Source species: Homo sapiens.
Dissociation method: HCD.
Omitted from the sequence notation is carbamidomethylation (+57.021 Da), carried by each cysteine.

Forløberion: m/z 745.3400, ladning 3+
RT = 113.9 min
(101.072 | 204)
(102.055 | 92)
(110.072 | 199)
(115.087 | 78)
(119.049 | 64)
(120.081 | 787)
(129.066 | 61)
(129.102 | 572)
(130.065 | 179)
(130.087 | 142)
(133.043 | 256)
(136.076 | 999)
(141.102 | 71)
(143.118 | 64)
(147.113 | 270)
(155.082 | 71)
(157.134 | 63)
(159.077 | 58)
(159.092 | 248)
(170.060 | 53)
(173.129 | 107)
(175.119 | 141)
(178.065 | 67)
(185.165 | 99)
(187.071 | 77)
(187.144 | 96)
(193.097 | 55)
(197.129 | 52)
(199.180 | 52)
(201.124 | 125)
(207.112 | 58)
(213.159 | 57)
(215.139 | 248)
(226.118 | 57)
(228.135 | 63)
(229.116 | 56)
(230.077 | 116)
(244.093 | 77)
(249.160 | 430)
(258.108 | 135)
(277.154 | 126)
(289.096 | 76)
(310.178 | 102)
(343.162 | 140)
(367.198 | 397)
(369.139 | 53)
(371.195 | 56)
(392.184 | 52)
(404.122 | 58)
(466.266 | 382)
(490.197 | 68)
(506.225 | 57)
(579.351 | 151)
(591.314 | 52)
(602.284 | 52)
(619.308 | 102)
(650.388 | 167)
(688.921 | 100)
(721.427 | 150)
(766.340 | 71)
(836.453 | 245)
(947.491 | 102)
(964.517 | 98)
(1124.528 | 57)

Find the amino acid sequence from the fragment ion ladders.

Precursor m/z 745.3400, charge 3+, neutral mass 2232.998 Da.

y ladder as read from the C-terminus, with water plus a proton (19.018) as the base:
y1 147.113: +128.095 = K
y2 310.178: +163.065 = Y
y3 367.198: +57.020 = G
y4 466.266: +99.068 = V
y5 579.351: +113.085 = L/I
y6 650.388: +71.037 = A
y7 721.427: +71.039 = A
y8 836.453: +115.026 = D
y9 964.517: +128.064 = Q
Whole peptide (MH+) minus the last y ion: 1269.49 = a gap that this step does not resolve

b series (read from the N-terminus; start 1.007, a proton):
b2 277.154: +276.147 = a mass that would fit L/I + Y
b3 392.184: +115.030 = D
b4 506.225: +114.041 = N
b5 619.308: +113.083 = L/I
b6 766.340: +147.032 = M(+15.99)

Given the precursor mass, the b ion at 766.340 and the y ion at 964.517 break bonds that are 504.16 apart: a gap that this step does not resolve

That gives <276.147>DNLM(ox)<504.16>QDAALVGYK; these steps do not settle the rest. Leu and Ile weigh the same, so both are written L.

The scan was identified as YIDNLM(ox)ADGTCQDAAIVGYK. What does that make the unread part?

Gap 276.147 -> YI (276.147)
Gap 504.16 -> ADGTC(cam) (504.164)
Total: 2233.003 Da calculated, 2232.998 Da from the precursor.

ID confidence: 0.99
Peak labels:
101.07: Imm-Q
129.10: y1-H2O+
130.09: y1-NH3+
133.04: Imm-C(cam)
136.08: Imm-Y
147.11: y1+
159.08: int(GT)
185.17: int(IV-CO)
187.07: int(AD)
201.12: int(ID-CO)
213.16: int(IV)
228.14: int(NL)
229.12: int(ID)
230.08: int(DN)
244.09: int(QD)
249.16: a2+
258.11: int(DAA)
277.15: b2+
289.10: int(CQ)
310.18: y2+
343.16: int(IDN)
367.20: y3+
371.20: int(DAAI)
392.18: b3+
404.12: int(CQD)
466.27: y4+
490.20: int(DNLM(ox))
506.23: b4+
579.35: y5+
591.31: a5+
602.28: b5-NH3+
619.31: b5+
650.39: y6+
721.43: y7+
766.34: b6+
836.45: y8+
947.49: y9-NH3+
964.52: y9+